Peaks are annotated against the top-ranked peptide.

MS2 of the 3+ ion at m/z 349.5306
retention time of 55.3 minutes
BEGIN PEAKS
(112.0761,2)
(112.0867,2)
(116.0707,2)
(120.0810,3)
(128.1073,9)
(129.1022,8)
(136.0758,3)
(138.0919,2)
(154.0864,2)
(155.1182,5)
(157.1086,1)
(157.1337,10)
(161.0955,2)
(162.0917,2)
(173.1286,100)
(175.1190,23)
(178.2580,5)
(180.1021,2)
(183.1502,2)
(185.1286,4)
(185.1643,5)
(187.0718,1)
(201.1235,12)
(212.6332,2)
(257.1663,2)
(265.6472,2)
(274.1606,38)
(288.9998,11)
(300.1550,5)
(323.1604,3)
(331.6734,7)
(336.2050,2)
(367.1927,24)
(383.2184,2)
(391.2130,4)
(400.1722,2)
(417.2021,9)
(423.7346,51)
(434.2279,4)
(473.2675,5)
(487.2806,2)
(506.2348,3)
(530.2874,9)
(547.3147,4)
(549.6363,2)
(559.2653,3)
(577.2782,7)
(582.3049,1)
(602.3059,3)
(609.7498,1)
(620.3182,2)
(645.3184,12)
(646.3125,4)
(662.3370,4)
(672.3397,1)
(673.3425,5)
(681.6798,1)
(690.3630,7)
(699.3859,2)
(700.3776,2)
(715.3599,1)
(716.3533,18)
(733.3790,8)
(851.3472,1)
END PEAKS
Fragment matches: 175.12 is y1, 434.23 is y3, 547.31 is y4, 274.16 is y4^2, 662.34 is y5, 331.67 is y5^2, 733.38 is y6, 367.19 is y6^2, 423.73 is y7^2, 473.27 is y8^2, 201.12 is b2, 157.11 is y1-18, 417.20 is y3-17, 530.29 is y4-17, 265.65 is y4-17^2, 645.32 is y5-17, 323.16 is y5-17^2, 715.36 is y6-18, 173.13 is a2, 157.13 is IA-28 internal, 185.13 is IA internal, 187.07 is AD internal, 300.16 is IAD internal, 112.09 is immonium R-17
Peptide call: TVIADICRR [0.99]
PTMs: none
Theoretical neutral mass: 1045.5702 Da
Mass error: -0.3 ppm
Backbone bonds with an ion: 7 of 8
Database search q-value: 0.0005
Source protein: Squalene synthase (FDFT1, P37268)
Residues: 141-149

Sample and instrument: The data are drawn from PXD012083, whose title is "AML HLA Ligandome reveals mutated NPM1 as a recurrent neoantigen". The sample was sourced from Homo sapiens. The peptides were analyzed without enzymatic digestion. For these spectra the fragmentation method was HCD.